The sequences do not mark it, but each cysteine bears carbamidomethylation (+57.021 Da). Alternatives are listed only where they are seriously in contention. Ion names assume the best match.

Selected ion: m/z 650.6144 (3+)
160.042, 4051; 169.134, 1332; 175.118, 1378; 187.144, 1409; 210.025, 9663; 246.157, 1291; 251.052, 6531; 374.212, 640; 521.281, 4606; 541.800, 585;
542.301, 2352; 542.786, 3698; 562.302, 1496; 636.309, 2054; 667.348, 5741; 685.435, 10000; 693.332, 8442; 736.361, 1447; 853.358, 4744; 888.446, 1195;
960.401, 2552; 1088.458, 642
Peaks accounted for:
  175.118 y1
  246.157 y2
  374.212 y3
  521.281 y4
  562.302 b4
  636.309 y5
  693.332 y6
  736.361 b6
  853.358 y7
Putative peptide: YREISSCSNCGDFQAR (prob. 99%)
Chemical formula: C78H120N26O29S2 | Monoisotopic mass: 1948.8156 Da | Precursor mass error: +3.0 ppm | Intensity explained: 34% | Bonds covered: 9 of 15 | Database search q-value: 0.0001 | From protein: Serine--tRNA ligase (serS, Q88FT2) | Residues: 349-364 | Measured neutral mass: 1948.821 Da | Residues the ladder does not order: Y1-I4, C7-N9

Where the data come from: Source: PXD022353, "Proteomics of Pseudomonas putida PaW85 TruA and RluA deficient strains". The sample was taken from Pseudomonas putida KT2440. Experimental condition: strain: PaW85 (KT2440 isogenic); material: whole cells; genotype: rluA deletion; medium: M9 glucose + casamino acids; time: mid-log phase. The protease here was trypsin. Tandem mass spectra were obtained on LTQ Orbitrap XL.